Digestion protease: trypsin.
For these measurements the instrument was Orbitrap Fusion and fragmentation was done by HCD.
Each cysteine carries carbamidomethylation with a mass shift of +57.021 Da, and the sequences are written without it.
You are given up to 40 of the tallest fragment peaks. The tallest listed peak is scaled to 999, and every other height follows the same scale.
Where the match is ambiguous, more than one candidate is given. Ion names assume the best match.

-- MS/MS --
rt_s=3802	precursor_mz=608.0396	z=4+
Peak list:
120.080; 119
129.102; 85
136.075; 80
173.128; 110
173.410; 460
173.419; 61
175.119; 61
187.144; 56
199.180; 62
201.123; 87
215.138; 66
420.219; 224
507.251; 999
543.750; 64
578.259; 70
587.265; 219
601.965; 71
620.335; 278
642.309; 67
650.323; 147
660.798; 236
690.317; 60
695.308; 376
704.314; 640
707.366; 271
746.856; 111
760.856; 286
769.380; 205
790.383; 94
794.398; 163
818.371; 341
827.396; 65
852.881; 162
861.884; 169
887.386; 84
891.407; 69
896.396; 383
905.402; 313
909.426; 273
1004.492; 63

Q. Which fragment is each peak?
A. [(120.080, "immonium F"), (173.128, "SL-CO internal"), (175.119, "y_1"), (201.123, "SL internal"), (420.219, "y_4"), (507.251, "y_5"), (543.750, "b_10++"), (578.259, "b_11-H2O++"), (587.265, "b_11++"), (620.335, "y_6"), (660.798, "b_12++"), (695.308, "b_13-H2O++"), (704.314, "b_13++"), (707.366, "y_7"), (760.856, "b_14++"), (794.398, "y_8"), (818.371, "b_15++"), (852.881, "b_16-H2O++"), (861.884, "b_16++"), (891.407, "y_9-H2O"), (896.396, "b_17-H2O++"), (905.402, "b_17++"), (909.426, "y_9"), (1004.492, "y_10-H2O")]

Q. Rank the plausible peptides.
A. RGVSGDRDENSFSLN(+0.98)SSISSSAR
Confidence: very high, 99%
Competing matches: none

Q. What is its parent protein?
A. Microtubule-associated protein 2 (MAP2, P11137), residues 1552 to 1574.

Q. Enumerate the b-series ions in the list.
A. b10, b11, b12, b13, b14, b15, b16 and b17.

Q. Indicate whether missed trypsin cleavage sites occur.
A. 2 found, after R1 and R7.

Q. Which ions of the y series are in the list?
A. y1, y4, y5, y6, y7, y8 and y9.